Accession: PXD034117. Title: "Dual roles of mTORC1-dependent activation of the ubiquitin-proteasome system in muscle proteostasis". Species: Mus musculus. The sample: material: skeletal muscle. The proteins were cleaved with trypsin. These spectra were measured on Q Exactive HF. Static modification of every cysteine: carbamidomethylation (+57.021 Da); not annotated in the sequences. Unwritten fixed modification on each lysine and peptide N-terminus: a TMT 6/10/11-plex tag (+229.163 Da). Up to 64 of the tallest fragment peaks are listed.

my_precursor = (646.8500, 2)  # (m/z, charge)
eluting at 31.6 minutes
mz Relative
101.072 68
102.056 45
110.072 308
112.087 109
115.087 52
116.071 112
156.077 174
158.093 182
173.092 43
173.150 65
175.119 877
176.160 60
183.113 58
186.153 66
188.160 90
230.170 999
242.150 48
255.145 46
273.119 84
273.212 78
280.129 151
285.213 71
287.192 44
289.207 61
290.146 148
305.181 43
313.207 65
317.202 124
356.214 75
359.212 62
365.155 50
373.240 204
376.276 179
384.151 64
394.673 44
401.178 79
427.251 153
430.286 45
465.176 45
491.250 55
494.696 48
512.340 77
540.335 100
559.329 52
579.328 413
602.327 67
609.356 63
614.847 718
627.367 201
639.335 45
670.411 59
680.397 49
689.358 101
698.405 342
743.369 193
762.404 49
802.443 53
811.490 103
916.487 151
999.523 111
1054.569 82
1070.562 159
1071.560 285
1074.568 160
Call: M[Oxidation]NLSAIQDR
Reliability: 0.99
Molecular formula: C50[13C]4H94N15[15N]O18S; Calculated mass: 1291.6757 Da; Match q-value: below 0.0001; Measured neutral mass: 1291.685 Da
Explained peaks: 101.072 [Imm-Q] | 112.087 [Imm-R-NH3] | 158.093 [y1-NH3] | 175.119 [y1] | 230.170 [tag ion] | 273.119 [y2-NH3] | 290.146 [y2] | 401.178 [y3-NH3] | 427.251 [b2-CH4SO] | 491.250 [b2] | 540.335 [b3-CH4SO] | 602.327 [y5] | 614.847 [precursor-CH4SO^2] | 627.367 [b4-CH4SO] | 689.358 [y6] | 698.405 [b5-CH4SO] | 762.404 [b5] | 802.443 [y7] | 811.490 [b6-CH4SO] | 916.487 [y8] | 1054.569 [b8-CH4SO]